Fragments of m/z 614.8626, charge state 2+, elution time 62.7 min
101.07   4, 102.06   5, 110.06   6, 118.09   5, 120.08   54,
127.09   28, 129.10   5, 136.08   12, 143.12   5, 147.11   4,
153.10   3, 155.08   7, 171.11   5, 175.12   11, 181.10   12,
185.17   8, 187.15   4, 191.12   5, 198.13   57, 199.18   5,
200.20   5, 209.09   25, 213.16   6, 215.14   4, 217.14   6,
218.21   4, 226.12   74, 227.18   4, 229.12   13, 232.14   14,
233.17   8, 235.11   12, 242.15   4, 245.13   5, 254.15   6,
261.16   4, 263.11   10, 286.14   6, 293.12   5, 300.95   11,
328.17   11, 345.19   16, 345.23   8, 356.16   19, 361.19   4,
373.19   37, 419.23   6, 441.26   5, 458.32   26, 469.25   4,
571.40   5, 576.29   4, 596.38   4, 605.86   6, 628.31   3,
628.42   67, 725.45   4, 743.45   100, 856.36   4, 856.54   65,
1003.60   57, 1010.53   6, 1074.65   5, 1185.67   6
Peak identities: Q immonium = 101.07, F immonium = 120.08, a1 = 127.09, GI-CO internal = 143.12, b1 = 155.08, GI internal = 171.11, y1 = 175.12, a2 = 198.13, IL-CO internal = 199.18, b2-NH3 = 209.09, b2 = 226.12, IL internal = 227.18, ID internal = 229.12, y2 = 232.14, FI-CO internal = 233.17, FI internal = 261.16, IDG internal = 286.14, y3 = 345.23, b3-NH3 = 356.16, b3 = 373.19, y4 = 458.32, b4-NH3 = 469.25, y5 = 571.40, prec-H2O++ = 605.86, y6 = 628.42, y7-H2O = 725.45, y7 = 743.45, y8 = 856.54, y9 = 1003.60, y10 = 1074.65
Best match: [Delta:H(2)C(2)]-QAFIDGILLGR - 0.85
Calculated mass: 1227.6976 Da
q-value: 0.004
Residues the ladder does not order: none

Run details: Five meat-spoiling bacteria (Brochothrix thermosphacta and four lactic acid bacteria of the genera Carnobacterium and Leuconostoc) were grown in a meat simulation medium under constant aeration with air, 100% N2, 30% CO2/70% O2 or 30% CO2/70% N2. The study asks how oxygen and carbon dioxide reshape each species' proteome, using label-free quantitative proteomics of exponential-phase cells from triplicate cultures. Experimental condition: material: bacterial cells; medium: meat simulation medium; time: exponential growth phase. enzyme=trypsin. Acquired on Q Exactive HF-X with HCD.